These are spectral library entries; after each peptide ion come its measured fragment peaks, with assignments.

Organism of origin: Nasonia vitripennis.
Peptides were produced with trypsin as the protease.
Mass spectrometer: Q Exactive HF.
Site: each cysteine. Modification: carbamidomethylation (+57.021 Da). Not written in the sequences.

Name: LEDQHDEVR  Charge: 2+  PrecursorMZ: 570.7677
86.097  100 (immonium L/I)
655.314  84 (y5)
129.102  74
274.187  74 (y2)
898.395  70 (y7)
215.139  68 (a2)
449.702  65 (y7++)
110.071  57 (immonium H)
243.134  57 (b2)
514.226  48 (y8++)
518.257  46 (y4)
505.216  24 (y8-H2O++)
175.120  23 (y1)
802.379  22
783.372  22 (y6)
383.678  21 (y6-NH3++)
801.371  20
403.233  20 (y3)
562.254  18 (precursor-NH3++)
338.181  17
215.089  16
383.183  16 (y6-H2O++)
147.113  13
Estimated probability: 0.99

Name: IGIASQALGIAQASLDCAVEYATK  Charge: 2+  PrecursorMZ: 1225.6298
1526.716  100 (y14)
1696.823  79 (y16)
641.362  48 (b7)
1256.587  43 (y11)
1327.627  35 (y12)
1809.911  33 (y17)
1143.564  31
1455.677  30 (y13)
611.304  29 (y5)
811.470  28 (b9)
482.261  27 (y4)
941.443  27 (y8)
1880.942  25 (y18)
528.279  24
1244.611  22
1056.465  21 (y9)
1639.799  20 (y15)
623.354  20 (b7-H2O)
1438.654  19 (y13-NH3)
624.343  17 (b7-NH3)
754.451  17 (b8)
175.119  16
570.327  15 (b6)
698.387  15
709.430  14
596.345  14
457.241  14
287.136  14 (ASQ internal)
793.473  14
1169.562  14 (y10)
924.567  14
552.315  14 (b6-H2O)
319.197  13 (y3)
613.379  13
1330.199  13
284.196  13 (b3)
1779.893  13
710.366  12 (y6)
242.150  12 (GIA internal)
585.290  12
1780.870  12
1264.599  11
358.172  11 (ASQA internal)
201.123  11 (SL internal)
355.236  11 (b4)
1258.567  10
781.400  10 (y7)
248.161  10 (y2)
510.264  10
712.388  10
471.256  10
1216.607  10
736.422  10
439.230  10
1458.719  9
557.292  9
313.187  9 (QAL internal)
1692.802  9
995.561  9
606.324  9
1504.774  9
882.490  8
1477.721  8
916.457  8
Estimated probability: 0.99

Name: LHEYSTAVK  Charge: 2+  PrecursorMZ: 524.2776
414.701  100
467.735  50 (y8++)
251.150  47 (b2)
828.396  39
147.113  39 (y1)
602.300  37
120.081  36
129.102  36 (y1-H2O)
797.403  35 (y7)
191.117  35
731.341  23 (b6)
227.102  22
86.097  19 (immonium L/I)
110.071  18 (immonium H)
199.107  18
219.113  17
130.086  17 (y1-NH3)
166.061  17
406.189  15
84.081  14 (immonium K-NH3)
668.364  14 (y6)
175.119  13
223.155  13 (a2)
260.197  12
234.122  11
360.196  11
380.192  11 (b3)
216.099  10
832.461  9
136.075  8 (immonium Y)
506.295  7
802.371  7 (b7)
246.180  7 (y2)
704.381  6
316.676  5
689.291  5
488.256  5
779.391  5 (y7-H2O)
506.759  5
217.081  5
654.277  5
450.216  4
784.362  4 (b7-H2O)
247.107  4
267.107  4
185.165  4
105.066  4
201.123  4 (y4-NH3++)
234.145  3
178.133  3
713.320  3 (b6-H2O)
505.297  2 (y5)
585.269  2
289.160  2
169.097  2
405.696  2
416.735  2
788.356  2
185.128  2
742.303  2
718.344  2
361.244  2
418.263  2 (y4)
115.087  2
Estimated probability: 0.99